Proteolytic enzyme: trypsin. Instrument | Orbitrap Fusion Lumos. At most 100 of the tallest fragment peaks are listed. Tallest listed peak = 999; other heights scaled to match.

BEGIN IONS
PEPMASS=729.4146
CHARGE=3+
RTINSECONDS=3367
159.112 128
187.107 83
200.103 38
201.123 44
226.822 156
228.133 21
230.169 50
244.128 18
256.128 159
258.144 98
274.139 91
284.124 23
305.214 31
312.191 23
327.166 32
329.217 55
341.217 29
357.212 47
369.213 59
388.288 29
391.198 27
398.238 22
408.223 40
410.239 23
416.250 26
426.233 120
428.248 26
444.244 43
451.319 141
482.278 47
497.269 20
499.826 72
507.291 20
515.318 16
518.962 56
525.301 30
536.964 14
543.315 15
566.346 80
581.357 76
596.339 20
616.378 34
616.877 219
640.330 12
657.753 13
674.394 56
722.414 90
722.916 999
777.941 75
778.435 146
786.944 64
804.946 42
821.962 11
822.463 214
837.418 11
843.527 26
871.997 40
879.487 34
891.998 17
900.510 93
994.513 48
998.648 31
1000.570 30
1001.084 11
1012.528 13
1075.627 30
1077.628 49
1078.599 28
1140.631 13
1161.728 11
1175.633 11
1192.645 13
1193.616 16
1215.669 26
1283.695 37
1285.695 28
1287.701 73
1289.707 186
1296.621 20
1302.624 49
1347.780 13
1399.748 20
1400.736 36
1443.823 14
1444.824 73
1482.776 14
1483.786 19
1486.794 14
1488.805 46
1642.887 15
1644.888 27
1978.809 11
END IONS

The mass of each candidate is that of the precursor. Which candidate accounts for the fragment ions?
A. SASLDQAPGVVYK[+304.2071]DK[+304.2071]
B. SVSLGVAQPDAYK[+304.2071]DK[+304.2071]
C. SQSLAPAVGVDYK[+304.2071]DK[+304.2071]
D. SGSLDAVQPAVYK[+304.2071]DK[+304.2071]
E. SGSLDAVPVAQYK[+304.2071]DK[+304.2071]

Answer: B (SVSLGVAQPDAYK[+304.2071]DK[+304.2071]). Number of matched b and y ions: 6 for A, 19 for B, 6 for C, 6 for D and 6 for E.

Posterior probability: 0.99
Assigned peaks: 451.319 y1; 566.346 y2; 998.648 y3; 499.826 y3(2+); 581.357 y4(2+); 616.877 y5(2+); 1347.780 y6; 674.394 y6(2+); 1444.824 y7; 722.916 y7(2+); 786.944 y8(2+); 822.463 y9(2+); 871.997 y10(2+); 900.510 y11(2+); 1000.570 y13(2+); 187.107 b2; 274.139 b3; 444.244 b5; 543.315 b6; 777.941 y8-18(2+); 778.435 y8-17(2+); 891.998 y11-17(2+); 256.128 b3-18; 369.213 b4-18; 426.233 b5-18; 525.301 b6-18; 596.339 b7-18; 159.112 a2; 416.250 a5; 515.318 a6; 200.103 internal-AQ; 201.123 internal-SL; 228.133 internal-GVA; 258.144 internal-SLG; 284.124 internal-PDA; 341.217 internal-LGVA; 357.212 internal-VSLG; 879.487 internal-PDAYK[+304.2071]; 994.513 internal-PDAYK[+304.2071]D; 305.214 tag ion